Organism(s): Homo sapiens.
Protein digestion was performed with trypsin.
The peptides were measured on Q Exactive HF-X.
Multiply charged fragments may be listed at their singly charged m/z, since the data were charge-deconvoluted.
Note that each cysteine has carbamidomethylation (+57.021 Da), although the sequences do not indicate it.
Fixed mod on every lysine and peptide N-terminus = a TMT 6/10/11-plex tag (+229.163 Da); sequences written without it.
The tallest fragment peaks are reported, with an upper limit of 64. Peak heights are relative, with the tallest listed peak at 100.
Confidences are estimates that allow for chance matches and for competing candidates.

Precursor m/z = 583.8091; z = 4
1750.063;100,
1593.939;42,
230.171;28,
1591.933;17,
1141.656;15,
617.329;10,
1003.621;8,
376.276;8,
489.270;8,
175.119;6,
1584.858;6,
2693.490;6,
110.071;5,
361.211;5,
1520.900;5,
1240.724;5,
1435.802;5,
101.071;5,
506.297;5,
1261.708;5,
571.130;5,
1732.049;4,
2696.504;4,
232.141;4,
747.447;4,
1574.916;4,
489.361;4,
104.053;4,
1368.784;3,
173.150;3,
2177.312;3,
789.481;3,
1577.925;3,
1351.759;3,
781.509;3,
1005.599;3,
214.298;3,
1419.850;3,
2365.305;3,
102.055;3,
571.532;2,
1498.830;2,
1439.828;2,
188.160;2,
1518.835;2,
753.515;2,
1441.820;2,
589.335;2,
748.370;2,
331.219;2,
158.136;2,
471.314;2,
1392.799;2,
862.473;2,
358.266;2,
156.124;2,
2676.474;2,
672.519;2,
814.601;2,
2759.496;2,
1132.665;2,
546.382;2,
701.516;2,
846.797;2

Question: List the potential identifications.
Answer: MQQMSEQVHTLREEK
How sure: secure, 99%

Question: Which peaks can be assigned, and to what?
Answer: 101.071 = imm. Q, 102.055 = imm. E, 104.053 = imm. M, 110.071 = imm. H, 230.171 = whole tag, 358.266 = y1-H2O, 361.211 = b1, 376.276 = y1, 489.270 = b2, 589.335 = a3, 617.329 = b3, 748.370 = b4, 1141.656 = y7, 1240.724 = y8, 1351.759 = y9-NH3, 1368.784 = y9, 1584.858 = y11